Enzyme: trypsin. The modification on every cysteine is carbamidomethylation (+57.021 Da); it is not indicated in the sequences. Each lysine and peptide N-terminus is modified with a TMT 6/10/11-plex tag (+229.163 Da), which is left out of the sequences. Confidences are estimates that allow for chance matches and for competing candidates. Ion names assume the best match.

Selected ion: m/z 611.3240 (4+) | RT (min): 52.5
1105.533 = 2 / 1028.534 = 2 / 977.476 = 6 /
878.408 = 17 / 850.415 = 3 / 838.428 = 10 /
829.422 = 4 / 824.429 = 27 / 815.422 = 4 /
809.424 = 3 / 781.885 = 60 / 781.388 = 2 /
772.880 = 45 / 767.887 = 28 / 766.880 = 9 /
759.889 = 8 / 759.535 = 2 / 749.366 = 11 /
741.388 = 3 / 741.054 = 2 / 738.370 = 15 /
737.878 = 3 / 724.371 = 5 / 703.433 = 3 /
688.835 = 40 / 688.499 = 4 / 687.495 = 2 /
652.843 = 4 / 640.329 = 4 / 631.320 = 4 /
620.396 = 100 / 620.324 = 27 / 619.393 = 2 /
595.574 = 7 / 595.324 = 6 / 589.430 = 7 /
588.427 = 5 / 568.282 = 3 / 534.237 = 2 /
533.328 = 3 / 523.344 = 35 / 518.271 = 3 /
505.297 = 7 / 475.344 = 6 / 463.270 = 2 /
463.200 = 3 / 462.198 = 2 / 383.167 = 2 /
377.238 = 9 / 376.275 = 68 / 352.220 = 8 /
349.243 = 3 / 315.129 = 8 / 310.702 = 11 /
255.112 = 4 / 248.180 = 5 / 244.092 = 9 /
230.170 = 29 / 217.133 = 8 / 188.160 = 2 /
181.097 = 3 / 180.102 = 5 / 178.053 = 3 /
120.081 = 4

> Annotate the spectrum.
120.081 → imm F
230.170 → whole tag
244.092 → int QD
310.702 → y3(2+)
349.243 → a1
376.275 → y1
377.238 → b1
505.297 → b2
523.344 → y2
595.324 → parent-CH4SO(4+)
595.574 → parent-CH4SO(4+) isotope
620.324 → b3
620.396 → y3
631.320 → b8(2+)
688.835 → b9(2+)
703.433 → y4-CH4SO
738.370 → b10(2+)
749.366 → b4
772.880 → b11-H2O(2+)
781.885 → b11(2+)
829.422 → b12-H2O(2+)
838.428 → b12(2+)
850.415 → a5
878.408 → b5
977.476 → b6
1105.533 → b7

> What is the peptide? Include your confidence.
FQDEEVQRDVSIM[Oxidation]PFK (0.99)

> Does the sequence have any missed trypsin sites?
Uncut after R8; total 1.

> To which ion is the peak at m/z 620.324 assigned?
You are looking at b3 at m/z 620.324, which corresponds to the first 3 residues (FQD), charge 1+.

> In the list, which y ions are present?
y1, y2 and y3.

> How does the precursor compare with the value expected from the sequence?
From the calculated m/z, 611.3239, an error of +0.1 ppm follows.